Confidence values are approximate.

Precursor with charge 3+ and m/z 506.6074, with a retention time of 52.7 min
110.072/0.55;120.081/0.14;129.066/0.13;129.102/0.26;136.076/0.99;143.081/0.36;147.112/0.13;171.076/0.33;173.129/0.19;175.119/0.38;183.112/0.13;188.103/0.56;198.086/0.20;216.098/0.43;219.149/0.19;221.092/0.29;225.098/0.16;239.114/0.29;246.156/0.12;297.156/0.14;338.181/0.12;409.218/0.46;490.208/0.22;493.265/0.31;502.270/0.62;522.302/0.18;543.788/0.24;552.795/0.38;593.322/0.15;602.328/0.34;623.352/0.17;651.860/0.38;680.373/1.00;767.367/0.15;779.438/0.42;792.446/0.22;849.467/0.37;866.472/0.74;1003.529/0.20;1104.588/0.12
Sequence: NTVVTHSVGTIYAR, almost certain, 99%
Modifications: none; Chemical formula: C66H108N20O21; Precursor mass error: +0.4 ppm; Intensity explained: 76%
Assignments: y6 at 680.373 | immonium Y at 136.076 | y8 at 866.472 | y9^2 at 502.270 | a2 at 188.103 | immonium H at 110.072 | y3 at 409.218 | b2 at 216.098 | y7 at 779.438 | y1 at 175.119 | y12^2 at 651.860 | y10^2 at 552.795 | y11^2 at 602.328 | y9-H2O^2 at 493.265 | internal TH at 239.114 | y10-H2O^2 at 543.788 | y9 at 1003.529 | b2-H2O at 198.086 | y4 at 522.302 | y5 at 623.352 | internal HS at 225.098 | y11-H2O^2 at 593.322 | b3-H2O at 297.156 | y10 at 1104.588 | y2 at 246.156 | internal VTH at 338.181

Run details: The sample originates from Nematostella vectensis. Cleavage enzyme: trypsin. The peptide ions were fragmented by HCD; the mass spectrometer was Q Exactive.